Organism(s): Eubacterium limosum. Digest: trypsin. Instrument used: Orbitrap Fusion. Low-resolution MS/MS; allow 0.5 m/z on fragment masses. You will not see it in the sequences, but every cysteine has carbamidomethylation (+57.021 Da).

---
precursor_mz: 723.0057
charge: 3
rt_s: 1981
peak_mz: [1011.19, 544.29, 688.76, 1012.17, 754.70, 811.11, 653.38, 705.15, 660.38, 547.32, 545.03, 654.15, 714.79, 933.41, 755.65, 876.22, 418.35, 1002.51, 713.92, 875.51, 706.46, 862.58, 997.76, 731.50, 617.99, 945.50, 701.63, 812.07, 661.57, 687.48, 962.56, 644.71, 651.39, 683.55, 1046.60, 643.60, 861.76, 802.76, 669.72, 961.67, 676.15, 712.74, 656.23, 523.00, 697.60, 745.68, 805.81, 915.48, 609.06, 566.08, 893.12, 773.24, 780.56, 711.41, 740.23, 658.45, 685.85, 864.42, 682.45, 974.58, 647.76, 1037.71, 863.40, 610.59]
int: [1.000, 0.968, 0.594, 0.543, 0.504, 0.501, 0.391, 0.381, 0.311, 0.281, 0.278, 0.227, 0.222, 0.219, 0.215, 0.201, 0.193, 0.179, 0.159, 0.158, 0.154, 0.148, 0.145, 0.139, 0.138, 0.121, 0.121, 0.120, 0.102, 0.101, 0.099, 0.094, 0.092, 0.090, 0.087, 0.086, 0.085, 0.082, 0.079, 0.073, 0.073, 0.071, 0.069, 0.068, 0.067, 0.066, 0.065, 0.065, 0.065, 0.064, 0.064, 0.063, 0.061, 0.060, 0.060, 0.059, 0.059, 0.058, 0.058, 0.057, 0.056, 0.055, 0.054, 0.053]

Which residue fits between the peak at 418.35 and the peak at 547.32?
The observed gap, 128.97, agrees with the residue mass of glutamate (E), 129.04.

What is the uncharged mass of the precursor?
2165.995 Da, calculated as (m/z − 1.00728) × 3.

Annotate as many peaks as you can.
418.35 is y4; 547.32 is y5 +E; 660.38 is y6 +L; 731.50 is y7 +A; 862.58 is y8 +M; 1046.60 is y10 +LA; 617.99 is b10++; 754.70 is b13++ +AMA; 811.11 is b14++ +L; 875.51 is b15++ +E; 961.67 is b17++ +DG; 1011.19 is b18++ +V; 661.57 is y6 M+1

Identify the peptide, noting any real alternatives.
RYMPADEEELAMALEDGVK 99%

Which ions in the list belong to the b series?
b10, b13, b14, b15, b17 and b18.